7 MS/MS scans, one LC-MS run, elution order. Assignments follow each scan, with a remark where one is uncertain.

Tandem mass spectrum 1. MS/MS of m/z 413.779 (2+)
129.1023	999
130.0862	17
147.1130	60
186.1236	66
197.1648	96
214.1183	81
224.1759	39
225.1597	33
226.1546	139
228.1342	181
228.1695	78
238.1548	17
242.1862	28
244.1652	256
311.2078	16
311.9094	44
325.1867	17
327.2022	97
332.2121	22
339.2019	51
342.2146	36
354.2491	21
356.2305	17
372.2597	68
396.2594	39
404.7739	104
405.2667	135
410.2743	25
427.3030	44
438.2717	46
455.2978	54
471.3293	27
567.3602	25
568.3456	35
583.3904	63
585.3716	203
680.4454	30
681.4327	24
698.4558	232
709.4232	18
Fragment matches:
129.1023	y1-H2O
130.0862	y1-NH3
147.1130	y1
186.1236	int(NV-CO)
214.1183	int(NV)
224.1759	b2-H2O
225.1597	b2-NH3
226.1546	y2-H2O
228.1342	int(LN)
228.1695	int(VK)
242.1862	b2
244.1652	y2
327.2022	int(LNV)
332.2121	b6-NH3++
339.2019	b3-NH3
342.2146	int(NVK)
354.2491	y3-H2O
356.2305	b3
372.2597	y3
404.7739	precursor-H2O++
405.2667	precursor-NH3++
427.3030	a4
438.2717	b4-NH3
455.2978	b4
471.3293	y4
568.3456	y5-NH3
583.3904	b5
585.3716	y5
680.4454	b6
681.4327	y6-NH3
698.4558	y6
Best hit: KLNVKPK
P(correct): 95%
Other possibilities: n/a
Modifications: none
Explained intensity: 92%
Cleavages seen: 6 of 6
Source protein: Big-1 domain-containing protein (BIY37_01215, A0A1V6M343)

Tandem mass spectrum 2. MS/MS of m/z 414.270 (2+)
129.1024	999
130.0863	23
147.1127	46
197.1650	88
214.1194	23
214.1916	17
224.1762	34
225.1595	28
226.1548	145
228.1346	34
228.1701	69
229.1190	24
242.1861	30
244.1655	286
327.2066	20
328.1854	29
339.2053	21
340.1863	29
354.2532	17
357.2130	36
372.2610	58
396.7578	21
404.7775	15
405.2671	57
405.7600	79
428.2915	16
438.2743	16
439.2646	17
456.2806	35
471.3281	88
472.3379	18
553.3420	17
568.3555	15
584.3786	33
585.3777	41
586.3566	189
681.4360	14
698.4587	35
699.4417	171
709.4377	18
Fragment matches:
129.1024	y1-H2O
130.0863	y1-NH3
147.1127	y1
214.1916	a2
224.1762	b2-H2O
225.1595	b2-NH3
226.1548	y2-H2O
228.1701	int(VK)
229.1190	int(LD)
242.1861	b2
244.1655	y2
328.1854	int(LDV)
339.2053	b3-H2O
340.1863	b3-NH3
357.2130	b3
372.2610	y3
405.2671	precursor-H2O++
405.7600	precursor-NH3++
438.2743	b4-H2O
456.2806	b4
471.3281	y4
584.3786	b5
586.3566	y5
681.4360	b6
699.4417	y6
Best hit: KLDVKPK
P(correct): 98%
Other possibilities: n/a
Modifications: none
Explained intensity: 87%
Cleavages seen: 6 of 6

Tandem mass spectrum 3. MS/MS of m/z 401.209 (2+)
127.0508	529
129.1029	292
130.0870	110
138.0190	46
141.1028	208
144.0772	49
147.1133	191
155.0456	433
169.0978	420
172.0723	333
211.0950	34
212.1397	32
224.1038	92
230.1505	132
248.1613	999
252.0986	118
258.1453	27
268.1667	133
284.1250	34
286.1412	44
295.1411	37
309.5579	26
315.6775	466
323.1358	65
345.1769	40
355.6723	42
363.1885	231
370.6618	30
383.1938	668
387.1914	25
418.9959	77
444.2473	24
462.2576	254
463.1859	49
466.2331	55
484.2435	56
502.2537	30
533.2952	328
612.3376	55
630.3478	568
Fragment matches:
129.1029	y1-H2O
130.0870	y1-NH3
141.1028	int(PA-CO)
144.0772	a2
147.1133	y1
155.0456	b2-NH3
169.0978	int(PA)
172.0723	b2
230.1505	y2-H2O
248.1613	y2
252.0986	b3-NH3
258.1453	y5-H2O++
268.1667	int(PAV)
286.1412	int(AVD)
315.6775	y6++
323.1358	b4-NH3
345.1769	y3-H2O
363.1885	y3
383.1938	int(PAVD)
387.1914	int(AVDT)
444.2473	y4-H2O
462.2576	y4
484.2435	int(PAVDT)
533.2952	y5
612.3376	y6-H2O
630.3478	y6
Best hit: GNPAVDTK
P(correct): 98%
Other possibilities: n/a
Modifications: none
Explained intensity: 85%
Cleavages seen: 6 of 7
Source protein: Big-1 domain-containing protein (BIY37_00310, A0A1V6M3I7)

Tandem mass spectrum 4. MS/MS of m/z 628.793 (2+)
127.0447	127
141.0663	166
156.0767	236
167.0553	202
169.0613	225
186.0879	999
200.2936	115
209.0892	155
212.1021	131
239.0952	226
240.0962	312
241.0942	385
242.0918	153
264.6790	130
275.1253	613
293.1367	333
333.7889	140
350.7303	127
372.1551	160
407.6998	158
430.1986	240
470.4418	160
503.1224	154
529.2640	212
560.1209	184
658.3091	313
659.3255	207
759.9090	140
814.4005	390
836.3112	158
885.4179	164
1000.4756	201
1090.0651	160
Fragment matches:
156.0767	y1
169.0613	b2-NH3
186.0879	b2
240.0962	b3-NH3
275.1253	y2-H2O
293.1367	y2
372.1551	b4
407.6998	y7++
430.1986	y3
529.2640	y4
658.3091	y5
814.4005	y7
885.4179	y8
1000.4756	y9
Best hit: ANADAGVEVHHH
P(correct): 99%
Other possibilities: n/a
Modifications: none
Explained intensity: 59%
Cleavages seen: 9 of 11
Source protein: Hydroxylamine oxidoreductase (BIY37_00135, A0A1V6M3P3)

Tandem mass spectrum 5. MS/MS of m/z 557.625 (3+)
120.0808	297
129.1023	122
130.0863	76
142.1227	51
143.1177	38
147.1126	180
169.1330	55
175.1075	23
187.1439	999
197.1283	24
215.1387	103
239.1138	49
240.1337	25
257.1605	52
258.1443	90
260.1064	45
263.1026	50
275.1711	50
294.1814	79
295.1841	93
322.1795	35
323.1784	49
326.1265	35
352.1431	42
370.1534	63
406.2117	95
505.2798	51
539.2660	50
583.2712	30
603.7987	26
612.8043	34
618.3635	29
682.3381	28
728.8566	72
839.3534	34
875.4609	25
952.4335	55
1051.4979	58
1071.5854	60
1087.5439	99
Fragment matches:
129.1023	y1-H2O
130.0863	y1-NH3
147.1126	y1
187.1439	a2
197.1283	b2-H2O
215.1387	b2
239.1138	int(TH)
257.1605	y2-H2O
258.1443	y2-NH3
260.1064	int(MQ)
275.1711	y2
406.2117	y3
505.2798	y4
618.3635	y5
875.4609	y7
1071.5854	y9
Best hit: TIM[Oxidation]THPVQELVMQK
P(correct): 99%
Other possibilities: n/a
Modifications: oxidation on M3
Explained intensity: 59%
Cleavages seen: 8 of 13
Source protein: Big-1 domain-containing protein (BIY37_00310, A0A1V6M3I7)

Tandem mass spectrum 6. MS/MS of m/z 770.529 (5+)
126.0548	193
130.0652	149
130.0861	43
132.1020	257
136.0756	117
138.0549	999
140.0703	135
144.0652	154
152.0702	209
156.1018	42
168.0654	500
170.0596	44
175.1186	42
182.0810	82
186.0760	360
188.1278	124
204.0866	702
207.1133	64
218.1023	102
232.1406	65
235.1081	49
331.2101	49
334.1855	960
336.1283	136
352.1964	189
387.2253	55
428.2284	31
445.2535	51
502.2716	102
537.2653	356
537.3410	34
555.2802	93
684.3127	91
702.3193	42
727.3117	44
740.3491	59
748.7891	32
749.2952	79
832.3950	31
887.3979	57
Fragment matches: no assignments
Best hit: unassigned

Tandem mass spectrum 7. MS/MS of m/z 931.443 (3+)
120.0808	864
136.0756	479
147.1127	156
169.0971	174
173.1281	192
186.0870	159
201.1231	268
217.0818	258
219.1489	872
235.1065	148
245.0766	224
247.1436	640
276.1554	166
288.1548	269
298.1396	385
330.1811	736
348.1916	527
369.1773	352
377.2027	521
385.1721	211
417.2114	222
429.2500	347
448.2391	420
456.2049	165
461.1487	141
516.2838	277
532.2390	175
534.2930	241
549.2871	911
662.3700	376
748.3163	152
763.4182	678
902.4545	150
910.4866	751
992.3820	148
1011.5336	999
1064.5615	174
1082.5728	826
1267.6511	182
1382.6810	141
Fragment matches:
120.0808	immonium F
136.0756	immonium Y
147.1127	y1
169.0971	int(PA)
173.1281	int(VT-CO)
186.0870	int(GQ)
201.1231	int(VT)
217.0818	int(TD)
219.1489	a2
235.1065	int(AY)
245.0766	int(DE)
247.1436	b2
276.1554	y2
288.1548	int(TVS)
298.1396	int(PAE)
330.1811	b3-H2O
348.1916	b3
369.1773	int(PAEA)
377.2027	y3
385.1721	int(SPAE)
429.2500	b4-H2O
448.2391	y4
461.1487	int(TDED)
516.2838	b5-H2O
532.2390	int(PAEAY)
534.2930	b5
549.2871	y5
662.3700	y6
763.4182	y7
902.4545	b9
910.4866	y8
1011.5336	y9
1064.5615	y10-H2O
1082.5728	y10
1267.6511	y12
1382.6810	y13
Best hit: FVTVSPAEAYTDEDGQATFTITATEK
P(correct): 99%
Other possibilities: n/a
Modifications: none
Explained intensity: 95%
Cleavages seen: 16 of 25
Source protein: Big-1 domain-containing protein (BIY37_01210, A0A1V6M312)

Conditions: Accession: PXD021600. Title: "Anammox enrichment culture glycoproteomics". Species in the dataset: Candidatus Kuenenia stuttgartensis and Candidatus Brocadia sapporoensis. Experimental condition: material: enrichment culture biomass. Proteins were cut into peptides with trypsin. These are HCD spectra acquired on Q Exactive.